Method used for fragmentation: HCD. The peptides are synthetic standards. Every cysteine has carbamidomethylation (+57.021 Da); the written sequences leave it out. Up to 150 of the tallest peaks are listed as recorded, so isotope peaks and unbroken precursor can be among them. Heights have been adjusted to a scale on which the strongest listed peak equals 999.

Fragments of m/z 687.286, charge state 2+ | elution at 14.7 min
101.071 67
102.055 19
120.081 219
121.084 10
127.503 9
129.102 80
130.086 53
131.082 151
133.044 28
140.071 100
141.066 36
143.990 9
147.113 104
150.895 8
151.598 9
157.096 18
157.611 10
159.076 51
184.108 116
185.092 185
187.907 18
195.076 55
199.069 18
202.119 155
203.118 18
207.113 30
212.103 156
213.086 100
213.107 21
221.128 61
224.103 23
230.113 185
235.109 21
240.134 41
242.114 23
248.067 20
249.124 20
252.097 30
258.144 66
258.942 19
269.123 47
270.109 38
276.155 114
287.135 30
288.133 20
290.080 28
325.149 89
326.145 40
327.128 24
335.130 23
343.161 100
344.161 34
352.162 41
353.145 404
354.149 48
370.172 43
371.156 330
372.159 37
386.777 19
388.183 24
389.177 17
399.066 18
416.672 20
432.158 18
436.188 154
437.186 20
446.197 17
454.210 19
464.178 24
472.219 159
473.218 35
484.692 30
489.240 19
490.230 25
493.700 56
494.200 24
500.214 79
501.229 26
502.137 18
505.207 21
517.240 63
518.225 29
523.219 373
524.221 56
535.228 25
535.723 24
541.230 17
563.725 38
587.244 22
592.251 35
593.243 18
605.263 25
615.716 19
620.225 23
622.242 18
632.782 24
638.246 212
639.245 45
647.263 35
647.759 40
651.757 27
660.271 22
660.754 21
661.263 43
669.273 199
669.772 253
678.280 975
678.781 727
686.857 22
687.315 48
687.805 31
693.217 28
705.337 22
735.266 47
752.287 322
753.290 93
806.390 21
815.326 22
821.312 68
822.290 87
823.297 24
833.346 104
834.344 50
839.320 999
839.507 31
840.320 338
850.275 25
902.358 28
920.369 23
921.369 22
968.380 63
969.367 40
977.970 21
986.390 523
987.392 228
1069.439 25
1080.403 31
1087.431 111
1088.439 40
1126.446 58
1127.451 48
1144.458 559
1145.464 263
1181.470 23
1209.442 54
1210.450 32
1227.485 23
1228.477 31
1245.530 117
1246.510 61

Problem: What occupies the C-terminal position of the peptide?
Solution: K, that is, lysine.

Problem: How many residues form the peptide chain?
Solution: 12 residues long.

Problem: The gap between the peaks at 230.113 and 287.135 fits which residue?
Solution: Gap: 57.022 | Match: glycine (G) | Residue mass: 57.021

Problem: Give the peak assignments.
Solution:
147.113	y1
276.155	y2
436.188	y3
523.219	y4
638.246	y5
752.287	y6
839.320	y7
986.390	y8
493.700	y8^2
1087.431	y9
1144.458	y10
230.113	b2
287.135	b3
388.183	b4
129.102	y1-18
130.086	y1-17
258.144	y2-18
505.207	y4-18
735.266	y6-17
821.312	y7-18
822.290	y7-17
968.380	y8-18
969.367	y8-17
484.692	y8-18^2
1126.446	y10-18
563.725	y10-18^2
1227.485	y11-18
1228.477	y11-17
212.103	b2-18
213.086	b2-17
269.123	b3-18
270.109	b3-17
370.172	b4-18
371.156	b4-17
517.240	b5-18
518.225	b5-17
833.346	b8-18
920.369	b9-18
1080.403	b10-18
1209.442	b11-18
101.071	a1
202.119	a2
678.280	precursor-18^2
131.082	TG-28 internal
141.066	TG-18 internal
159.076	TG internal
207.113	FS-28 internal
221.128	TF-28 internal
235.109	FS internal
249.124	TF internal
290.080	CE internal
464.178	FSND internal
102.055	immonium E
120.081	immonium F
133.044	immonium C(cam)
121.084	immonium F 13C
213.107	b2-18 13C
372.159	b4-17 13C
494.200	y8^2 13C
524.221	y4 13C
639.245	y5 13C
678.781	precursor-18^2 13C
753.290	y6 13C
823.297	y7-17 13C
834.344	b8-18 13C
840.320	y7 13C
921.369	b9-18 13C
987.392	y8 13C
1088.439	y9 13C
1127.451	y10-18 13C
1145.464	y10 13C
1210.450	b11-18 13C

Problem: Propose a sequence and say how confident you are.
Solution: QTGTFSNDSCEK
Conf.: 99%

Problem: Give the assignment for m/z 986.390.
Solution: Peak m/z 986.390 -> y8: the last 8 residues (FSNDSCEK), charge 1+.

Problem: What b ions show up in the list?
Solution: b2, b3 and b4.